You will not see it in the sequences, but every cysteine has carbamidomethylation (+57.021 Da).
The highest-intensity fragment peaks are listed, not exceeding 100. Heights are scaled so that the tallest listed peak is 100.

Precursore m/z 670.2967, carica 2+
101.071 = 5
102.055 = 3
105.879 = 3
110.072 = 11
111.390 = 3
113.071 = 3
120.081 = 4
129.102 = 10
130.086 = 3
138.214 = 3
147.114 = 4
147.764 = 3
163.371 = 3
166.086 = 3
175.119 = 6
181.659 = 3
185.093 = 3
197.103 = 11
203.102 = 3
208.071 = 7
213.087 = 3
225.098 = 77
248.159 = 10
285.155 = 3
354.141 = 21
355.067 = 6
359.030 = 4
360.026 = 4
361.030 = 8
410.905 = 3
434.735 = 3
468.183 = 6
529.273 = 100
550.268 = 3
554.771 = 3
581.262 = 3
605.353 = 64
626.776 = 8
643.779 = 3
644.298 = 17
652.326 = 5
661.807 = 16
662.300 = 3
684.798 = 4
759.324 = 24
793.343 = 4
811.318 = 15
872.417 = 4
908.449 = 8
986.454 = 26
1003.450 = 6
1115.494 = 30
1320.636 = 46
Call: SHENIDDPARAD [0.99]
PTMs: none
Calculated monoisotopic mass: 1338.5800 Da
Backbone bonds with an ion: 7 of 11
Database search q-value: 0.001
Cleavage: one end was not made by the enzyme
Peaks accounted for: 529.273 (y5), 225.098 (b2), 1115.494 (y10), 986.454 (y9), 759.324 (y7), 354.141 (b3), 644.298 (y6), 811.318 (b7), 197.103 (a2), 110.072 (immonium H), 626.776 (y11++), 468.183 (b4), 872.417 (y8), 581.262 (b5), 185.093 (internal DP-CO), 102.055 (immonium E), 213.087 (internal DP)

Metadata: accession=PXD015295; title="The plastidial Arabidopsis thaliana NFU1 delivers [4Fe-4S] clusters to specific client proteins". Source organism: Arabidopsis thaliana. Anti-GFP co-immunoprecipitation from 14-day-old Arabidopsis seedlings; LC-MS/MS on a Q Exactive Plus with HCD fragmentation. Conditions of this sample: material: seedlings; time: 14 days; extract: anti-GFP co-immunoprecipitate. Proteolytic enzyme: trypsin. Peaks come from MaxQuant's processed lists, in which most multiply charged fragments are given as 1+.